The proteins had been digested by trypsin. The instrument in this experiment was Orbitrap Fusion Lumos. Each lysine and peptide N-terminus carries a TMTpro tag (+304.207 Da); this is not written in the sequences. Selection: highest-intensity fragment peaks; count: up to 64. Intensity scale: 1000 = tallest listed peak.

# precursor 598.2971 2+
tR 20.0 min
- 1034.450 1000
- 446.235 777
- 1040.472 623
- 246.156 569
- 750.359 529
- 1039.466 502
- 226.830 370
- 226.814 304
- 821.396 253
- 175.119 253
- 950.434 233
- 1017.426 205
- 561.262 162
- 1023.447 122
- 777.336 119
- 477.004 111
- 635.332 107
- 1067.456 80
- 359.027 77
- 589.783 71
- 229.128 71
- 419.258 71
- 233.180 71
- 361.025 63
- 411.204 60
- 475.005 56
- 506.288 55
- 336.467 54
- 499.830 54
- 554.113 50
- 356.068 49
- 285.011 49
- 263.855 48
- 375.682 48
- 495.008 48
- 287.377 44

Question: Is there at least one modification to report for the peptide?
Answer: No modifications to list.

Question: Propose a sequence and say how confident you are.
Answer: NSEDAEAR - very high, 99%

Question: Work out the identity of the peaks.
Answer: y(1) at 175.119, y(2)-NH3 at 229.128, y(2) at 246.156, b(1) at 419.258, y(4) at 446.235, b(2) at 506.288, y(5) at 561.262, precursor-NH3++ at 589.783, b(3) at 635.332, b(4) at 750.359, y(7) at 777.336, b(5) at 821.396, b(6) at 950.434

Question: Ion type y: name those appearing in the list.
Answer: y1, y2, y4, y5 and y7.

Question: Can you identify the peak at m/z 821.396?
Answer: m/z 821.396 is due to b(5), that is, the first 5 residues (NSEDA), charge 1+.

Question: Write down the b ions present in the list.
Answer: b1, b2, b3, b4, b5 and b6.

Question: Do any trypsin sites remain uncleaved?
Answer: Missed sites: 0.